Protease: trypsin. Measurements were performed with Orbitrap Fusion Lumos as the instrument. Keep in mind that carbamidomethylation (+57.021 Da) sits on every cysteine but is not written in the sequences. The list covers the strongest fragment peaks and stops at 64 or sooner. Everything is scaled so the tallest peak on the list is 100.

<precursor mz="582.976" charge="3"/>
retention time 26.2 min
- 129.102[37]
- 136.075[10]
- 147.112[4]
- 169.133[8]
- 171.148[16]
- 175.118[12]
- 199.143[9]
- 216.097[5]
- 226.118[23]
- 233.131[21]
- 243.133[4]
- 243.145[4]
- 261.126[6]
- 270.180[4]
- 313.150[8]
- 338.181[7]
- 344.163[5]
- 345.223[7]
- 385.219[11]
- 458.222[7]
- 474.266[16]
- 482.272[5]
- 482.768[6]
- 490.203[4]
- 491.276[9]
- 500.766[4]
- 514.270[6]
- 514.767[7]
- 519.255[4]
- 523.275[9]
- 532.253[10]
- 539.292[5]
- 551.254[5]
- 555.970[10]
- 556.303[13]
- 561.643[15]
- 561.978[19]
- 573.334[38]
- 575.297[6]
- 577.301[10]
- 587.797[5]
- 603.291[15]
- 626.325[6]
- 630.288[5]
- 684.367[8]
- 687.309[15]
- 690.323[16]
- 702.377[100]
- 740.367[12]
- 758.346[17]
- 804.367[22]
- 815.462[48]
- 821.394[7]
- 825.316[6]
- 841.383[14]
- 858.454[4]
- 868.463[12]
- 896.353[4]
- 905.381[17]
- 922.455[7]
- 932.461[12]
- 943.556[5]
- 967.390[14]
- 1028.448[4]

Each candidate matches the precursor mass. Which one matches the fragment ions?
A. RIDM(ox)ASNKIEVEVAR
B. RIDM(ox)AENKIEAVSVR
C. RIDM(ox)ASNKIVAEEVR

Candidate A, RIDM(ox)ASNKIEVEVAR.

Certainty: near certain
Assigned peaks: y(1) at 175.118; y(3) at 345.223; y(4) at 474.266; y(5) at 573.334; y(6) at 702.377; y(7) at 815.462; y(8) at 943.556; b(3) at 385.219; b(4) at 532.253; b(5) at 603.291; b(6) at 690.323; b(7) at 804.367; b(8) at 932.461; b(9)^2 at 523.275; b(10)^2 at 587.797; y(5)-17 at 556.303; y(6)-18 at 684.367; b(5)-64 at 539.292; b(6)-64 at 626.325; b(7)-64 at 740.367; b(8)-64 at 868.463; b(8)-17^2 at 458.222; b(9)-18^2 at 514.270; b(9)-17^2 at 514.767; a(5) at 575.297; parent-64^3 at 561.643; parent-17^3 at 577.301; IE internal at 243.133; NK internal at 243.145; parent-64^3 isotope at 561.978
Probable second peptide in the scan: M(ox)IM(ox)AGYEYR, 2+, precursor 583.25. Ions: b(2) at 261.126; y(2) at 338.181; y(4) at 630.288; y(5) at 687.309; y(6) at 758.346; y(7) at 905.381